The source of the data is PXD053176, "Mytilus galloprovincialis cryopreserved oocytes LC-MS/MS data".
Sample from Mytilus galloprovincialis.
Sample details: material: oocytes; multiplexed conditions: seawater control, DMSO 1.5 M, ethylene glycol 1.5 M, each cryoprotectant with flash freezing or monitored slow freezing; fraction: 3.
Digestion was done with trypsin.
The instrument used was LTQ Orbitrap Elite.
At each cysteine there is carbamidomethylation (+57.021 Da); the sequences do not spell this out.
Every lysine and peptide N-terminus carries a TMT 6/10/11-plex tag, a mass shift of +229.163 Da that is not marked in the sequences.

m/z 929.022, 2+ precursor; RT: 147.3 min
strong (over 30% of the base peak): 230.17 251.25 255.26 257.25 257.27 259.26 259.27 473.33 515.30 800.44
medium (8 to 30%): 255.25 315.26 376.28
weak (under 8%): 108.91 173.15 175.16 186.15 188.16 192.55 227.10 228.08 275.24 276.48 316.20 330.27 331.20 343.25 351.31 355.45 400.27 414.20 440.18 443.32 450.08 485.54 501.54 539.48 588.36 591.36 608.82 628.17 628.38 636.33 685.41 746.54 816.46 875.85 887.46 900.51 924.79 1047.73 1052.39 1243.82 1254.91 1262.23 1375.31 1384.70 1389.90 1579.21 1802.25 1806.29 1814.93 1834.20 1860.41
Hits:
- LGDIGDQILDDPK	99%
Mods: only the fixed ones
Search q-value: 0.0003
From protein: Contactin associated protein-like 2 (MGAL_10B056265, A0A8B6CA87)
What each peak is:
230.17  tag ion
315.26  a1
343.25  b1
376.28  y1
400.27  b2
414.20  internal-IGDQ
473.33  y2
515.30  b3
588.36  y3
628.38  b4
685.41  b5
800.44  b6
816.46  y5
1384.70  b11